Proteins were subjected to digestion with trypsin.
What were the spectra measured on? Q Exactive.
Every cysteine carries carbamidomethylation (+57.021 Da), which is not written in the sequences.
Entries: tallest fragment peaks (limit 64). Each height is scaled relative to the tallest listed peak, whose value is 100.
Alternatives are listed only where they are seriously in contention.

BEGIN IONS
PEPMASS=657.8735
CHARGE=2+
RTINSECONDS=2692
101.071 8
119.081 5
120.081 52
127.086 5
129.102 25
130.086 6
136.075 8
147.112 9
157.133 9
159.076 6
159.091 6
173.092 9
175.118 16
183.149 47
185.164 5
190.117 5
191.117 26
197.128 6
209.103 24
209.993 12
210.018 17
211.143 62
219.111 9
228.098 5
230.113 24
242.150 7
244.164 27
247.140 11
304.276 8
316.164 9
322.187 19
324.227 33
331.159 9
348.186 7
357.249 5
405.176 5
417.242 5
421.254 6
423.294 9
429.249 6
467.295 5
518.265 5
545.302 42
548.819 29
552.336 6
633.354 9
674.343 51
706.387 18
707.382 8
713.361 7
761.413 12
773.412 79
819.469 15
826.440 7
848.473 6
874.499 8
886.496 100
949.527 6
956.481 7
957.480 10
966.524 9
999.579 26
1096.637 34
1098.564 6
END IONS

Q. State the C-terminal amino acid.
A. Arginine (R)

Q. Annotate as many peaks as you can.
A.
175.118  y1 +R
417.242  y3 +LE
545.302  y5 +GA
674.343  y6 +E
773.412  y7 +V
886.496  y8 +L
999.579  y9 +L
1096.637  y10 +P
548.819  y10 2+
219.111  b2 +AF
316.164  b3 +P
429.249  b4 +L
191.117  a2
183.149  PL-CO internal
211.143  PL internal
242.150  GAL internal
324.227  PLL internal
423.294  PLLV internal
552.336  PLLVE internal
120.081  imm F

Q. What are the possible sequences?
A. AFPLLVEGALER
Probability correct: 99%
Alternative assignments: none close

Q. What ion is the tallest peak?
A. That peak, m/z 886.496, is y8: the last 8 residues (LVEGALER), charge 1+.

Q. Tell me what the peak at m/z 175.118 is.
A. m/z: 175.118 | Ion: y1 | Description: the last residue (R), charge 1+

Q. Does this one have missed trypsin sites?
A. None present.

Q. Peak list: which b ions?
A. b2, b3 and b4.